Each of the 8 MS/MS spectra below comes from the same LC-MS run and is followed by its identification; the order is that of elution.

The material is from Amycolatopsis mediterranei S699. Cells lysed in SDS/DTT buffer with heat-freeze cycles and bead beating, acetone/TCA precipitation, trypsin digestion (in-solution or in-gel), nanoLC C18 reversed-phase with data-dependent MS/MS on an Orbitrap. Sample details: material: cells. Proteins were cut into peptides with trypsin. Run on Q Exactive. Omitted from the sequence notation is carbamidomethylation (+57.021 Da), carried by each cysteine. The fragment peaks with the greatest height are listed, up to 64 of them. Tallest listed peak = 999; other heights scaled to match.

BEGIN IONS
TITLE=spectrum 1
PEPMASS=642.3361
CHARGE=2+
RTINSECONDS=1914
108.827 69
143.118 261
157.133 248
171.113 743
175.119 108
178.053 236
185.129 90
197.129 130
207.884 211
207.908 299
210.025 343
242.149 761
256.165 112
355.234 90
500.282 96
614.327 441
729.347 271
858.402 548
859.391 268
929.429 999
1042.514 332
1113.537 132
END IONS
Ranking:
- VAALAEDNPEVR 0.99
What each peak is: {"143.118": "a2", "157.133": "int AL-CO", "171.113": "b2", "175.119": "y1", "185.129": "int AL", "242.149": "b3", "256.165": "int AAL", "355.234": "b4", "500.282": "y4", "614.327": "y5", "729.347": "y6", "858.402": "y7", "929.429": "y8", "1042.514": "y9", "1113.537": "y10"}

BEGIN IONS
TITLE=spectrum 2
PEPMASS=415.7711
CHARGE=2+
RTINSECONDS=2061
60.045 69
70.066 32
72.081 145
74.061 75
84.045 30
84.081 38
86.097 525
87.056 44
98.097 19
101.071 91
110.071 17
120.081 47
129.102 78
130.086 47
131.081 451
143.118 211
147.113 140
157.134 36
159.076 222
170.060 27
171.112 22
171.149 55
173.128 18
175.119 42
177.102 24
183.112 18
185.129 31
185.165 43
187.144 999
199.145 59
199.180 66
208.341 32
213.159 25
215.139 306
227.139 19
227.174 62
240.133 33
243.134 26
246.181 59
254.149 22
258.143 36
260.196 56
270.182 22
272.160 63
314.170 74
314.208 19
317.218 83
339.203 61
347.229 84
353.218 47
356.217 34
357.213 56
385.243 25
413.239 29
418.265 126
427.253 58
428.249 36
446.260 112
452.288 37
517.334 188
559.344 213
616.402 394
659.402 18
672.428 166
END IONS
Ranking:
- TLVVASIK 0.99
What each peak is: {"60.045": "immonium S", "72.081": "immonium V", "74.061": "a1", "84.081": "immonium K-NH3", "86.097": "immonium L/I", "129.102": "y1-H2O", "130.086": "y1-NH3", "143.118": "int VA-CO", "147.113": "y1", "171.112": "int VA", "171.149": "int VV-CO", "185.165": "int LV-CO", "187.144": "a2", "199.145": "int VV", "213.159": "int LV", "215.139": "b2", "240.133": "int VAS-H2O", "258.143": "int VAS", "260.196": "y2", "270.182": "int VVA", "314.208": "b3", "347.229": "y3", "357.213": "int VVAS", "418.265": "y4", "517.334": "y5", "616.402": "y6"}
Probably co-isolated: SALLEAVK (2+, m/z 415.75): b2 159.076, y2 246.181, b3 272.160, y3 317.218, b4 385.243, y4 446.260, y5 559.344, y6 672.428

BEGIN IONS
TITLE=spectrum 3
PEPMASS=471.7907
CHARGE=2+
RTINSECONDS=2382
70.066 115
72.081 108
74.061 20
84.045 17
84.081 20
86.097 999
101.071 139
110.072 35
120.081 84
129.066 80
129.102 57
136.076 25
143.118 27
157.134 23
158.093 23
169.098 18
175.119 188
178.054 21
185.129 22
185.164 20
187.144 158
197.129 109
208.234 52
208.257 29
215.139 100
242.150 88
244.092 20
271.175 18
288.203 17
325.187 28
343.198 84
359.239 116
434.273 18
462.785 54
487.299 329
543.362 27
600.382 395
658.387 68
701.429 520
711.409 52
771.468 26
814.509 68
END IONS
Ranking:
- GALTLQALR 0.99
What each peak is: {"74.061": "immonium T", "84.045": "immonium Q-NH3", "86.097": "immonium L/I", "101.071": "a2", "129.066": "b2", "157.134": "int AL-CO", "158.093": "y1-NH3", "175.119": "y1", "185.129": "int AL", "187.144": "int LT-CO", "197.129": "int LT-H2O", "215.139": "int LT", "242.150": "b3", "271.175": "y2-NH3", "288.203": "y2", "325.187": "b4-H2O", "343.198": "b4", "359.239": "y3", "434.273": "y8-H2O++", "462.785": "prec-H2O++", "487.299": "y4", "600.382": "y5", "701.429": "y6", "814.509": "y7"}

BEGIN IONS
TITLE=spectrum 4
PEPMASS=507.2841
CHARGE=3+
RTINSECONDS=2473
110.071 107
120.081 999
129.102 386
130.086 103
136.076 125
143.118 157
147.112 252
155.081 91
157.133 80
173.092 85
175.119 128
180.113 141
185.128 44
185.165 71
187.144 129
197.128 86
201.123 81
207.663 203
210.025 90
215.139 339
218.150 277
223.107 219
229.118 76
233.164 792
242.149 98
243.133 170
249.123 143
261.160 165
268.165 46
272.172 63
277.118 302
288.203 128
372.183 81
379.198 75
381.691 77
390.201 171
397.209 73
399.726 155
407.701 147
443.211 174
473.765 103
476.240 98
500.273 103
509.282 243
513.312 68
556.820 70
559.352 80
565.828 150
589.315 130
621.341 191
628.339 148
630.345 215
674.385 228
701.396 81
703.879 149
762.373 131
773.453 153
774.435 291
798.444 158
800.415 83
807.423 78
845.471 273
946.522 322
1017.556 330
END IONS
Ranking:
- LFELATAGKLEEAK 0.99
What each peak is: {"120.081": "immonium F", "129.102": "y1-H2O", "130.086": "y1-NH3", "147.112": "y1", "155.081": "int AT-H2O", "157.133": "int LA-CO", "173.092": "int AT", "185.128": "int LA", "201.123": "y2-NH3", "215.139": "int EL-CO", "218.150": "y2", "233.164": "a2", "243.133": "int EL", "249.123": "int FE-CO", "261.160": "b2", "277.118": "int FE", "390.201": "b3", "443.211": "int LEEA", "473.765": "y9++", "476.240": "y4", "500.273": "y10-H2O++", "509.282": "y10++", "556.820": "y11-H2O++", "565.828": "y11++", "589.315": "y5", "621.341": "y12-H2O++", "630.345": "y12++", "703.879": "y13++", "774.435": "y7", "845.471": "y8", "946.522": "y9", "1017.556": "y10"}

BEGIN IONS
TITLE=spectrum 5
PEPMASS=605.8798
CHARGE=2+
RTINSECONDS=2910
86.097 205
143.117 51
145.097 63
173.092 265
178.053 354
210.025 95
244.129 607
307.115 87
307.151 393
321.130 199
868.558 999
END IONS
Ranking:
- TAAVPVLLLSAR 0.90
What each peak is: {"86.097": "immonium L/I", "145.097": "a2", "173.092": "b2", "244.129": "b3", "868.558": "y8"}

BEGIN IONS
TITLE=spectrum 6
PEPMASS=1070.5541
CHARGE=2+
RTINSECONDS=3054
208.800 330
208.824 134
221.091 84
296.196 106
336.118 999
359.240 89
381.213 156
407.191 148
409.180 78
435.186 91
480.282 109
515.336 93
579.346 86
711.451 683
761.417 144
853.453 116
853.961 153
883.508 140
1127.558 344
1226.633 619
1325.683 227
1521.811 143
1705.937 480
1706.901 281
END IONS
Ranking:
- GYDVPSPVVVEDGDPVGVALR 0.99
What each peak is: {"221.091": "b2", "296.196": "int PVV", "336.118": "b3", "359.240": "y3", "381.213": "int VPSP", "407.191": "a4", "435.186": "b4", "480.282": "int PSPVV", "515.336": "y5", "579.346": "int PSPVVV", "711.451": "y7", "761.417": "y15++", "853.453": "y17++", "853.961": "y17++ M+1", "883.508": "y9", "1127.558": "y11", "1226.633": "y12", "1325.683": "y13", "1521.811": "y15", "1705.937": "y17"}

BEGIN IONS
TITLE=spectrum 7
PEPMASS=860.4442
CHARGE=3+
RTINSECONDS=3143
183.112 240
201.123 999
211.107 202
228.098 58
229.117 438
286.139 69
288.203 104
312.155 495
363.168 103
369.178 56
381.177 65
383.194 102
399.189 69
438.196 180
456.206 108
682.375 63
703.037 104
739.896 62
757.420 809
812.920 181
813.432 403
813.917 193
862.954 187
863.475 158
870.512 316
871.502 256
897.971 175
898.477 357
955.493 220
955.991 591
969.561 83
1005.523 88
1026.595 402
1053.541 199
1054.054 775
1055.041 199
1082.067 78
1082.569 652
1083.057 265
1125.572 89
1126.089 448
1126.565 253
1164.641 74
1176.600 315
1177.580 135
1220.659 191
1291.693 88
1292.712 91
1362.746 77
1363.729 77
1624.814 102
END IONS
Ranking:
- EVTSGPVDAVFDAAGHGVLPGSVELR 0.99
What each peak is: {"201.123": "a2", "211.107": "b2-H2O", "229.117": "b2", "286.139": "int VDA", "288.203": "y2", "312.155": "b3-H2O", "369.178": "int GPVD", "399.189": "b4-H2O", "456.206": "b5-H2O", "757.420": "y7", "812.920": "y16++", "870.512": "y8", "897.971": "y18++", "898.477": "y18++ M+1", "955.493": "y19++", "969.561": "y9", "1026.595": "y10", "1053.541": "y21++", "1082.067": "y22++", "1125.572": "y23++", "1220.659": "y12", "1291.693": "y13", "1362.746": "y14", "1624.814": "y16"}

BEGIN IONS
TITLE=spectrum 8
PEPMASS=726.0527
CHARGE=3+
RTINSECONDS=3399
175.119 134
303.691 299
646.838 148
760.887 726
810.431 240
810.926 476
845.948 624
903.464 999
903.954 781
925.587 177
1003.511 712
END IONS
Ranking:
- GLSLDAVVEAVQAGFTEGTRR 0.90
What each peak is: {"175.119": "y1", "646.838": "y12++", "760.887": "y14++", "810.431": "y15++", "845.948": "y16++", "903.464": "y17++", "1003.511": "y19++"}